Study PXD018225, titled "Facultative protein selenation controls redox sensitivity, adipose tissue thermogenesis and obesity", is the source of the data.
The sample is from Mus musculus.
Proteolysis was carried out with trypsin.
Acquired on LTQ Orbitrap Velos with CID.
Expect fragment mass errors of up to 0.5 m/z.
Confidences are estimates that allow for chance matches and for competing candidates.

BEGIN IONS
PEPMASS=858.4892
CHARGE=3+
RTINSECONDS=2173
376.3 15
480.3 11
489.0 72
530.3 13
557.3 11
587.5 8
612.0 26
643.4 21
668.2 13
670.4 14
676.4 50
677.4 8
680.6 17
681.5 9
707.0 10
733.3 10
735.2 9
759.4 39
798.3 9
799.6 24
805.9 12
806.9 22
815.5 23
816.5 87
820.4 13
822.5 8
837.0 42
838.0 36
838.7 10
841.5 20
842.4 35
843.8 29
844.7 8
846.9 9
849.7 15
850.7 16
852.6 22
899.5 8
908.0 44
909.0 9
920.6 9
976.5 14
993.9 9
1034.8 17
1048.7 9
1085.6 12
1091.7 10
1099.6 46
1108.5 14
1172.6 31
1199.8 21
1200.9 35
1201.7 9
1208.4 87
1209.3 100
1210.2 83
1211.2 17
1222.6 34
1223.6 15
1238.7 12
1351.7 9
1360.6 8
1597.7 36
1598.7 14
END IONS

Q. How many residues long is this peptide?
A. Residues: 14.

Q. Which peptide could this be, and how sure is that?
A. [+229.1629]-K[+229.1629]GDFSNDIFDNK[+229.1629]EK[+229.1629]
Probability: 99%

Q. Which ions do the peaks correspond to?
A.
489.0 y4++
676.4 y7++
1099.6 b13++
908.0 y11++
759.4 b3
1597.7 b10
1222.6 b7
612.0 b7++
799.6 b10++
852.6 prec-H2O+++
1034.8 b12++
1223.6 b7 isotope
376.3 y1
1598.7 b10 isotope
976.5 y4
668.2 b8++
1238.7 y6
1091.7 y5
1351.7 y7
993.9 y13++
587.5 b1

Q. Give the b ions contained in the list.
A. b1, b3, b7, b8, b10, b12 and b13.

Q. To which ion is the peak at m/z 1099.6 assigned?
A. m/z 1099.6 is b13++: the first 13 residues (KGDFSNDIFDNKE), charge 2+.